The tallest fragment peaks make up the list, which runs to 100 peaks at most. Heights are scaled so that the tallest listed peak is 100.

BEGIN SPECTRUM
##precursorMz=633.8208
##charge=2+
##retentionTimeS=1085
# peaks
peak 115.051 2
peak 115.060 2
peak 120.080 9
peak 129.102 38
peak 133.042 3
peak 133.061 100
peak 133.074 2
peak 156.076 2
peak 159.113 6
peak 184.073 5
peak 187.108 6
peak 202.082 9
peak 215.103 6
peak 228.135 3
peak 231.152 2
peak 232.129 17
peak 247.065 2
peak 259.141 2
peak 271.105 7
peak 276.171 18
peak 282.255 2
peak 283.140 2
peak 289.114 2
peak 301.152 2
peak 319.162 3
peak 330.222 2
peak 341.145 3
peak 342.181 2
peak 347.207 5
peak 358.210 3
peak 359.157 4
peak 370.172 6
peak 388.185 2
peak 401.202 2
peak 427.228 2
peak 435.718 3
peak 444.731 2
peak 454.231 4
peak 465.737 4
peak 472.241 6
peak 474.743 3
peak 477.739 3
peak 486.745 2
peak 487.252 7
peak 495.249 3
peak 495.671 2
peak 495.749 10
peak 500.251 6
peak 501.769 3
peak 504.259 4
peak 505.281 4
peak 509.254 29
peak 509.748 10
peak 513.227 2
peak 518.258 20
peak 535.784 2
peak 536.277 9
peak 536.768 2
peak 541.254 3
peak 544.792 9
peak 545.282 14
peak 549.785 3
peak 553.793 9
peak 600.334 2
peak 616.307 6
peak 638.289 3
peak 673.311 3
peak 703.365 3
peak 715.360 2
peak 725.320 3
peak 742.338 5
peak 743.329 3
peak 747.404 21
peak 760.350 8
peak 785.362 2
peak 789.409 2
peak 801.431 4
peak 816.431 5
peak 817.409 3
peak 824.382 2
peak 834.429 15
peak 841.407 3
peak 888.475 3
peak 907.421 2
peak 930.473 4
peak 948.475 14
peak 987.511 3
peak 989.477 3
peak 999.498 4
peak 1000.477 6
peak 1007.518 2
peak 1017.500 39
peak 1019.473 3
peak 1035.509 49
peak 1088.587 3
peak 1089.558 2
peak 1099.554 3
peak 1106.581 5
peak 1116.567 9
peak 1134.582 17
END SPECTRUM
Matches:
  FKAGTELSNSVN (99%)
Modified residues: none; Mass error: +1.5 ppm; Intensity explained: 64%; Protein match: Histone family protein DNA-binding protein (Celly_3180, F0REI2); Protein positions: 79-90; Taxon: Cellulophaga lytica; Order taken from the database: F1-K2, G4-T5, E6-L7
Fragment assignments:
- 115.051: y1-H2O
- 120.080: imm(F)
- 133.061: y1
- 159.113: SV-CO internal
- 184.073: SN-H2O internal
- 187.108: SV internal
- 202.082: SN internal
- 215.103: y2-NH3
- 232.129: y2
- 259.141: b2-NH3
- 271.105: SNS-H2O internal
- 276.171: b2
- 289.114: SNS internal
- 301.152: y3-H2O
- 319.162: y3
- 347.207: b3
- 358.210: KAGT internal
- 359.157: AGTE internal
- 388.185: SNSV internal
- 401.202: GTEL internal
- 465.737: b9-H2O 2+
- 474.743: b9 2+
- 505.281: b5
- 509.254: b10-H2O 2+
- 509.748: b10-NH3 2+
- 518.258: b10 2+
- 616.307: b6-H2O
- 747.404: b7
- 816.431: b8-H2O
- 817.409: b8-NH3
- 834.429: b8
- 930.473: b9-H2O
- 948.475: b9
- 1007.518: a10
- 1017.500: b10-H2O
- 1035.509: b10
- 1106.581: a11
- 1116.567: b11-H2O
- 1134.582: b11

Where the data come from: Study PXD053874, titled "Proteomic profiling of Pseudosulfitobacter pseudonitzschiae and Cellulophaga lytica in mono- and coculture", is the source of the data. Species listed for the study: Cellulophaga lytica and Pseudosulfitobacter pseudonitzschiae. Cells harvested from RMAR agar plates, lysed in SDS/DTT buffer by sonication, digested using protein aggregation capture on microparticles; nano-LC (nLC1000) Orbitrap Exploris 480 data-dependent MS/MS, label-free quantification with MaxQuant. Sample details: material: cells from agar colonies; medium: RMAR agar (1.2% agar). Peptides were produced with trypsin as the protease. Acquisition details: instrument Orbitrap Exploris 480, fragmentation HCD.